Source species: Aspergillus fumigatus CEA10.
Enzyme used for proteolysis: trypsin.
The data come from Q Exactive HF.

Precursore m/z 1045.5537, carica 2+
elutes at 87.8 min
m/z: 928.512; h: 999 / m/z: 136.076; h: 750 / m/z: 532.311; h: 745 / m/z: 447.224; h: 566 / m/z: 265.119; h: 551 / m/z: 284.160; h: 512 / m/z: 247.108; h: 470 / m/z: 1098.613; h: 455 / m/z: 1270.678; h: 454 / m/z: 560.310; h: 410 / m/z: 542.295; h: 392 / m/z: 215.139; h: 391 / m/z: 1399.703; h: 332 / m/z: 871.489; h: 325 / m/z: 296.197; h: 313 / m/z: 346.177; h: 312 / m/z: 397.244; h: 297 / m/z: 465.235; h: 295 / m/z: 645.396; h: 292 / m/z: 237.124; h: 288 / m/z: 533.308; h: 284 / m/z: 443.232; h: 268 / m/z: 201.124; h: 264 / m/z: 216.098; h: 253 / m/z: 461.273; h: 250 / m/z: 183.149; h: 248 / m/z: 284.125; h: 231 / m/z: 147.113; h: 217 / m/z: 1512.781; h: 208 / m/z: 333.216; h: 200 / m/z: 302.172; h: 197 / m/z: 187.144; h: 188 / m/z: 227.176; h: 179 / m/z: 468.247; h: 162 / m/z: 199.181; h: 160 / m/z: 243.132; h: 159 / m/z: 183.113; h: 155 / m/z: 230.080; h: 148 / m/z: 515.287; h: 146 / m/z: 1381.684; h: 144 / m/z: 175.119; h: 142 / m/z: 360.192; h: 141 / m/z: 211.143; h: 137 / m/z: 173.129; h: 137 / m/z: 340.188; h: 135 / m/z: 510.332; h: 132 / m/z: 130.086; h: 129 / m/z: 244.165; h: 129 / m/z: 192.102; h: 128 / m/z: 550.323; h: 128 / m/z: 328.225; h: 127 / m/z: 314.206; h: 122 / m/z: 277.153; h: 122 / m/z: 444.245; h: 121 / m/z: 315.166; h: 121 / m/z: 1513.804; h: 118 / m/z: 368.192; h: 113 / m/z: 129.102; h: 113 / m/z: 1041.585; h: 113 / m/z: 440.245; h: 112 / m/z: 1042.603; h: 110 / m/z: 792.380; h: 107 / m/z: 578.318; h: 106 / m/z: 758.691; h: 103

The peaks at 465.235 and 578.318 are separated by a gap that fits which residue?
That is a gap of 113.083, so it matches leucine or isoleucine (L/I) (residue mass 113.084).

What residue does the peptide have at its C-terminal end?
K (lysine).

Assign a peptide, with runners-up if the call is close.
YTVTLIEGDGIGPEIAQSVK
P(correct): 99%

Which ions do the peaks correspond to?
y1-H2O	129.102
y1-NH3	130.086
imm(Y)	136.076
y1	147.113
internal TV-CO	173.129
internal TV-H2O	183.113
internal TL-CO	187.144
internal LI-CO	199.181
internal TV	201.124
internal TL	215.139
internal QS	216.098
internal LI	227.176
a2	237.124
internal IE	243.132
b2-H2O	247.108
b2	265.119
internal GPE	284.125
internal TVT-H2O	284.160
internal VTL-H2O	296.197
internal TVT	302.172
internal VTL	314.206
internal QSV	315.166
internal TLI	328.225
y3	333.216
internal PEI	340.188
b3-H2O	346.177
y4-NH3	444.245
b4-H2O	447.224
y4	461.273
b4	465.235
y5-NH3	515.287
y5	532.311
a5	550.323
b5-H2O	560.310
b5	578.318
y6	645.396
y8	871.489
y9	928.512
y10	1041.585
y11	1098.613
y13	1270.678
y14-H2O	1381.684
y14	1399.703
y15	1512.781

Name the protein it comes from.
Isocitrate dehydrogenase [NAD] subunit 2, mitochondrial (IDH2, Q6MYK6), residues 55 to 74.

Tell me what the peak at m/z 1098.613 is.
It is y11 at m/z 1098.613: the last 11 residues (GIGPEIAQSVK), charge 1+.

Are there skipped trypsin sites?
None present.